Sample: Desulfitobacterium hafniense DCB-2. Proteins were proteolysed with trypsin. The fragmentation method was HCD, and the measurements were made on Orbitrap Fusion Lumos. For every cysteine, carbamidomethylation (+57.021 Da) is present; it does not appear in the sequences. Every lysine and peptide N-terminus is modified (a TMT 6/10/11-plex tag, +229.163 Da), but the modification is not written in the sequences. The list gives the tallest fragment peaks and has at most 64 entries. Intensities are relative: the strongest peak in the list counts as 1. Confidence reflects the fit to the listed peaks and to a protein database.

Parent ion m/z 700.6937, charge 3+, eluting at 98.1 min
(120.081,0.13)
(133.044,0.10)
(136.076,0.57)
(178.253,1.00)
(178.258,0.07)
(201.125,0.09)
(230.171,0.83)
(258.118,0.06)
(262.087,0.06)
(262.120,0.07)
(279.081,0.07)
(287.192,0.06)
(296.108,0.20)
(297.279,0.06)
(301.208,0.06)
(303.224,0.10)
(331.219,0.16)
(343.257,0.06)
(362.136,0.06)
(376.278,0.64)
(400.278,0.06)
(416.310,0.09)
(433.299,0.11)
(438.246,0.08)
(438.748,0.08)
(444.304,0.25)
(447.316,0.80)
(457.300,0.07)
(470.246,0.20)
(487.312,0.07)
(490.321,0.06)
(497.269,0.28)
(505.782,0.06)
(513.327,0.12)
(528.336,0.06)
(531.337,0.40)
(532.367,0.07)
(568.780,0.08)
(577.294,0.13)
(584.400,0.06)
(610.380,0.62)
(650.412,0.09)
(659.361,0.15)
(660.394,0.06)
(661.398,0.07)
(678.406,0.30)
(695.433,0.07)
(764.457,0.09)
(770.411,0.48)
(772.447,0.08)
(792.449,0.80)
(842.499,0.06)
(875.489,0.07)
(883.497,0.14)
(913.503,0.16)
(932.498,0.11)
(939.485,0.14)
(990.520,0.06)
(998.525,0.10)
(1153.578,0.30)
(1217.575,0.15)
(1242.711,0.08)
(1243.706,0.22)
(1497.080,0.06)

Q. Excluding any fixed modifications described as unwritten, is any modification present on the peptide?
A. The answer is yes: oxidation on M6.

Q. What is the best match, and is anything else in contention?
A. TLSFNM[+15.9949]YDICYAK [0.99]

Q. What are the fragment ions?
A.
120.081	imm F
133.044	imm C(cam)
136.076	imm Y
201.125	int. LS
230.171	whole tag
262.087	int. NM[+15.9949]
262.120	int. FN
303.224	a(1)
331.219	b(1)
376.278	y(1)
416.310	a(2)
444.304	b(2)
447.316	y(2)
513.327	b(3)-H2O
531.337	b(3)
610.380	y(3)
650.412	a(4)
660.394	b(4)-H2O
678.406	b(4)
764.457	a(5)
770.411	y(4)
792.449	b(5)
875.489	b(6)-CH4SO
883.497	y(5)
939.485	b(6)
998.525	y(6)
1153.578	b(8)-CH4SO
1217.575	b(8)